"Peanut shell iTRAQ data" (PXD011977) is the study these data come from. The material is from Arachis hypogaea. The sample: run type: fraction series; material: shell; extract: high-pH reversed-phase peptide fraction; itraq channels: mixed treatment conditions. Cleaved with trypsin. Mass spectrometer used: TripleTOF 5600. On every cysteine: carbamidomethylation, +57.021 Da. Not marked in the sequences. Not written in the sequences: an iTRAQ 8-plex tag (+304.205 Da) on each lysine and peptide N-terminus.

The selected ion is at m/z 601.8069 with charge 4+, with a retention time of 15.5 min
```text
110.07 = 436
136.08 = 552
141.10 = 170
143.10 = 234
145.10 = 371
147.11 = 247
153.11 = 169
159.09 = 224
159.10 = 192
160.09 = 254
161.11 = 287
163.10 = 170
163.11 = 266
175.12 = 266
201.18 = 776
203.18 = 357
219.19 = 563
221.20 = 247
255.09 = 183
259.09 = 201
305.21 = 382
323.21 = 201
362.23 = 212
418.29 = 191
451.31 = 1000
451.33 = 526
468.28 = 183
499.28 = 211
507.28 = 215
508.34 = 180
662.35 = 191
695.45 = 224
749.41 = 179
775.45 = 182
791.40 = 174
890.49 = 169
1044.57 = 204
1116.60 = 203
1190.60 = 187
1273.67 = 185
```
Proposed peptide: GHYLN[Deamidated]ATAGTCEEMIK (40%)
Measured neutral mass: 2403.198 Da
Assigned peaks: 110.07 -> immonium H, 136.08 -> immonium Y, 362.23 -> b1, 451.31 -> y1, 662.35 -> b3, 695.45 -> y3, 775.45 -> b4, 1190.60 -> b9, 1273.67 -> b10-18